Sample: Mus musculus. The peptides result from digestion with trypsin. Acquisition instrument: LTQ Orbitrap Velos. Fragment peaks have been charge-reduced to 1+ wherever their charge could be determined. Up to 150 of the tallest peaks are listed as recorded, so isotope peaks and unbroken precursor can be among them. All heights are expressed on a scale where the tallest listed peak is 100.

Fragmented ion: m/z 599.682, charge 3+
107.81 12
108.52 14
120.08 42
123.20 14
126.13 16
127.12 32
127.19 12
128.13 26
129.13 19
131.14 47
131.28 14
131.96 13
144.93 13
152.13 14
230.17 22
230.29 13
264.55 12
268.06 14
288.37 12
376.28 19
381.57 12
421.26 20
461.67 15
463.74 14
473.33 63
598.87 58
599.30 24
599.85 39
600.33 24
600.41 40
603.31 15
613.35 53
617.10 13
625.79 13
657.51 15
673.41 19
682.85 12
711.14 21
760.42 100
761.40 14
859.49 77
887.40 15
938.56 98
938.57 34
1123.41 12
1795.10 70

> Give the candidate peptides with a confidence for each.
(+229.16)-GPSAAFVPPAAEPK(+229.16) (99%)

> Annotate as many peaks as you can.
120.08 → immonium F
126.13 → reporter
127.12 → reporter
128.13 → reporter
129.13 → reporter
131.14 → reporter
376.28 → y(1)
421.26 → y(6)++
473.33 → y(2)
613.35 → b(5)
673.41 → y(4)
760.42 → b(6)
859.49 → b(7)
938.56 → y(7)

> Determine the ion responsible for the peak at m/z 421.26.
m/z: 421.26 | Ion: y(6)++ | Description: the last 6 residues (PAAEPK), charge 2+

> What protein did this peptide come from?
Proto-oncogene tyrosine-protein kinase Src (Src, P05480), residues 48 to 61.

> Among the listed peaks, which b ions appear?
b5, b6 and b7.